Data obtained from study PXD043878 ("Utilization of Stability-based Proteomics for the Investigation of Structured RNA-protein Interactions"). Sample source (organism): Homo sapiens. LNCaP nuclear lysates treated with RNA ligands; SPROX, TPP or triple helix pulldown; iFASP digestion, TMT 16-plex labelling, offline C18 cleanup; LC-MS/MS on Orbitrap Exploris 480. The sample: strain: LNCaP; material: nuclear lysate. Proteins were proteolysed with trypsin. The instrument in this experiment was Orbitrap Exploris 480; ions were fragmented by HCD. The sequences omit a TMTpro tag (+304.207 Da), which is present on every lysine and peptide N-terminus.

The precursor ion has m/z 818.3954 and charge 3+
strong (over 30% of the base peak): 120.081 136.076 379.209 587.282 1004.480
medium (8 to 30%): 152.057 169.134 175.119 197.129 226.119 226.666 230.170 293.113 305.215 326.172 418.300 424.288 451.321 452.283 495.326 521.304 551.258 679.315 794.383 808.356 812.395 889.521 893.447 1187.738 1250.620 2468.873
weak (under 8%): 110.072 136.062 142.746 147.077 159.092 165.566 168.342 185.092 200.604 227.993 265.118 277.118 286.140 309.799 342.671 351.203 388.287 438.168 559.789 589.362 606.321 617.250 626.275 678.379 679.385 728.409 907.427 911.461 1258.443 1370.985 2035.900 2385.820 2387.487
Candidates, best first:
  FC(+31.99)PAGVYEFVPVEQGDGFR [0.90]
Modifications: dioxidation on C2; Elemental formula: C106[13C]7H162N24[15N]2O33S; Matched intensity: 68%; Backbone bonds with an ion: 12 of 18; Source protein: Electron transfer flavoprotein-ubiquinone oxidoreductase, mitochondrial (ETFDH, Q16134); Residues: 560-578; Taxon: Homo sapiens; Precursor neutral mass: 2452.164 Da
Assignments: 587.282 is b(2), 136.076 is immonium Y, 1004.480 is y(9), 120.081 is immonium F, 379.209 is y(3), 452.283 is b(1), 293.113 is internal-YE, 175.119 is y(1), 197.129 is internal-VP, 169.134 is internal-VP-CO, 305.215 is cleaved tag, 551.258 is y(5), 679.315 is y(6), 812.395 is b(5), 808.356 is y(7), 226.119 is internal-PAG, 326.172 is internal-PVE, 893.447 is b(6)-H2O, 794.383 is b(5)-H2O, 424.288 is a(1), 1250.620 is y(11), 911.461 is b(6), 265.118 is internal-YE-CO, 907.427 is y(8), 277.118 is internal-EF, 626.275 is internal-PVEQGD